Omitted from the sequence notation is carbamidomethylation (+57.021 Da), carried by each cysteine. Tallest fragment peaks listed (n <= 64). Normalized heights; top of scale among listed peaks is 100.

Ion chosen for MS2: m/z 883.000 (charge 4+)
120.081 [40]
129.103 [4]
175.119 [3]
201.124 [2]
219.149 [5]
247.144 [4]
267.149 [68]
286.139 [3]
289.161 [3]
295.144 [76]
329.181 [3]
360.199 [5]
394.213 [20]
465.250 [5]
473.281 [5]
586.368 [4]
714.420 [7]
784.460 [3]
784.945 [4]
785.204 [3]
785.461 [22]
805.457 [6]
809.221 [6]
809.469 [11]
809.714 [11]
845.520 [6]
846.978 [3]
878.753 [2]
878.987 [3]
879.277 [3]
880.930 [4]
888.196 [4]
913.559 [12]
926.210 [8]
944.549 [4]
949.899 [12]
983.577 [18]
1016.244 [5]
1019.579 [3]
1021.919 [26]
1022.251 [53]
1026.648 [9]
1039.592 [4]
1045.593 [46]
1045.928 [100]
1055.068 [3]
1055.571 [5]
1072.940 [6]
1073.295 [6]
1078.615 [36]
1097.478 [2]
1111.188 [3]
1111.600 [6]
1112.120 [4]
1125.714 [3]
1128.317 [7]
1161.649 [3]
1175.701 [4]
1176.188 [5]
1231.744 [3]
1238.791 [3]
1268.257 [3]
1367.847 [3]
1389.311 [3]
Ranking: {"FFVADTANEALEAAKRLNAKEIVLKAQILAGGR as its M+1 isotope": "55%", "FFVADTANEALEAAKRLN(deam)AKEIVLKAQILAGGR": "30%", "another sequence or form": "15%"}
Protein: Succinate--CoA ligase [GDP-forming] subunit beta, mitochondrial (SUCLG2, Q96I99)
Taxon: Homo sapiens
Neutral mass: 3527.971 Da (M+1 peak)
Annotated peaks (best match):
175.119 → y1
289.161 → y3
360.199 → y4
473.281 → y5
586.368 → y6
714.420 → y7
785.461 → y8
913.559 → y9
1026.648 → y10
1125.714 → y11
1238.791 → y12
1367.847 → y13
1231.744 → y23^2
888.196 → y25^3
926.210 → y26^3
949.899 → y27^3
983.577 → y28^3
1021.919 → y29^3
1045.593 → y30^3
1078.615 → y31^3
295.144 → b2
394.213 → b3
465.250 → b4
267.149 → a2
219.149 → internal FV-CO
247.144 → internal FV
286.139 → internal VAD
329.181 → internal AKE
120.081 → imm(F)
1022.251 → y29^3 M+1
1045.928 → y30^3 M+1

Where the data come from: Sample species: Homo sapiens. Protease for the digest: trypsin. Fragment ions were generated by HCD.